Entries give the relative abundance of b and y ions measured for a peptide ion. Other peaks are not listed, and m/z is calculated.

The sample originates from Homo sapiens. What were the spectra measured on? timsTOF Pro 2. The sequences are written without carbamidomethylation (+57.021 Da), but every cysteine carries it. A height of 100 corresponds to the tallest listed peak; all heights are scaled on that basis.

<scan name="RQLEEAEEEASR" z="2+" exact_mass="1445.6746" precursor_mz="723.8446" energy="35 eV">
<mz>527.294 591.273 791.353 856.416 920.396 985.458 1049.438 1114.501 1272.570</mz>
<RelativeIntensity>100 94 80 47 52 58 87 60 80</RelativeIntensity>
<annotation>"b4" "y5" "y7" "b7" "y8" "b8" "y9" "b9" "b11"</annotation>
</scan>

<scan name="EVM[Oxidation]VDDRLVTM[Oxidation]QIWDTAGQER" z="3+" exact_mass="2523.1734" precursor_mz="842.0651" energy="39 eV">
<mz>304.162 376.154 475.222 489.242 538.262 560.279 661.310 661.326 725.339 726.333 775.867 776.353 781.881 874.921 962.433 967.973 1018.477 1025.487 1073.530 1075.021 1075.517 1175.538 1203.575 1449.671</mz>
<RelativeIntensity>92 68 54 46 46 86 59 65 100 50 73 52 80 49 85 63 38 97 37 57 79 48 25 25</RelativeIntensity>
<annotation>"y2" "b3" "b4" "y4" "y9²⁺" "y5" "b11²⁺" "y6" "b12²⁺" "y12²⁺" "y13²⁺" "y7" "b13²⁺" "b14²⁺" "y8" "y16²⁺" "b17²⁺" "y17²⁺" "b9" "y18²⁺" "y9" "b20²⁺" "y10" "b12"</annotation>
</scan>

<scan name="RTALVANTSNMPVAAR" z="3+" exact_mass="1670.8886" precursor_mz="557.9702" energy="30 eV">
<mz>317.193 329.193 414.240 416.262 442.277 513.314 541.346 580.298 612.383 644.355 726.426 758.398 758.401 827.473 845.430 914.505 946.477 1028.548 1060.520</mz>
<RelativeIntensity>42 39 60 45 74 65 36 60 100 58 24 73 29 42 32 33 34 36 35</RelativeIntensity>
<annotation>"y3" "b3" "b8²⁺" "y4" "b4" "y5" "b5" "b11²⁺" "b6" "y6" "b7" "y7" "y15²⁺" "b8" "y8" "b9" "y9" "b10" "y10"</annotation>
</scan>

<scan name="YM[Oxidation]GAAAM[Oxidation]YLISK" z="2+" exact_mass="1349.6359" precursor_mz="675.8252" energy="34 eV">
<mz>347.229 439.165 623.376 770.412 1004.422 1040.545 1187.580</mz>
<RelativeIntensity>66 47 66 67 55 7 100</RelativeIntensity>
<annotation>"y3" "b4" "y5" "y6" "b9" "y10" "y11"</annotation>
</scan>

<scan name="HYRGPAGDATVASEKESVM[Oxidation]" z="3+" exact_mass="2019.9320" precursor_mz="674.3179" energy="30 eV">
<mz>265.122 427.699 463.217 513.741 563.275 598.794 609.291 642.310 706.831 738.334 825.366 835.400 878.916 896.403 925.427 995.471 1026.475 1096.519 1125.544 1196.581</mz>
<RelativeIntensity>36 21 57 65 53 44 20 100 20 49 41 46 32 39 49 30 10 29 9 37</RelativeIntensity>
<annotation>"y2" "b8²⁺" "b9²⁺" "b10²⁺" "b11²⁺" "b12²⁺" "y5" "b13²⁺" "b14²⁺" "y6" "y7" "b16²⁺" "b17²⁺" "y8" "b9" "y9" "b10" "y10" "b11" "b12"</annotation>
</scan>